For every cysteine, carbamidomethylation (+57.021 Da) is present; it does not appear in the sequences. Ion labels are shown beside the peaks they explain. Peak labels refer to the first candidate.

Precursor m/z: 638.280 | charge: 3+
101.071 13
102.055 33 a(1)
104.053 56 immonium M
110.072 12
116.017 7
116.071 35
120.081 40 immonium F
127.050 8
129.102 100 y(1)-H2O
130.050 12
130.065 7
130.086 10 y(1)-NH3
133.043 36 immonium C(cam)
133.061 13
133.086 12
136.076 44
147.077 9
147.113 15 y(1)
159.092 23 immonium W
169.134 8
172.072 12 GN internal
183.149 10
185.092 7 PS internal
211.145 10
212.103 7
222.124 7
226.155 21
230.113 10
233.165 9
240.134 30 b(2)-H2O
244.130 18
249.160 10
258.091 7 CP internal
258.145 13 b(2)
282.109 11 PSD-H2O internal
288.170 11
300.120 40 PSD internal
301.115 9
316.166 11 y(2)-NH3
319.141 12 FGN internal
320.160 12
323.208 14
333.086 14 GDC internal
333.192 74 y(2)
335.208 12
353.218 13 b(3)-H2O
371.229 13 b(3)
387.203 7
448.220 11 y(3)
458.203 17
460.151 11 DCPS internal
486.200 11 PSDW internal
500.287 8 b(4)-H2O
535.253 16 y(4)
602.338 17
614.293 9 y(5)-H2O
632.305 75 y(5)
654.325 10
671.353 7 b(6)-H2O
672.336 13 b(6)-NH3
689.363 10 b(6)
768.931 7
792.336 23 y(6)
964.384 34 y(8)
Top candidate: EKLFGNMEGDCPSDWK
Match confidence: secure, 99%
Monoisotopic mass: 1911.8131 Da; From protein: Transferrin receptor protein 1 (TFRC, P02786); Residues whose order the peaks leave open: E1-K2, F4-N6, M7-E8, G9-D10

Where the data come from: The sample was sourced from Homo sapiens. The study asks why the celiac disease associated HLA-DQ variants DQ2.5, DQ2.2 and DQ7.5 carry different disease risks by comparing the self-peptides they present. HLA-DQ molecules were affinity purified from nine EBV-transformed B-lymphoblastoid cell lines, three per DQ type, and the bound peptides were eluted. Each cell line had two biological experiments, each run in triplicate by LC-MS/MS, for label-free relative quantification and binding motif analysis. Fragmentation: HCD.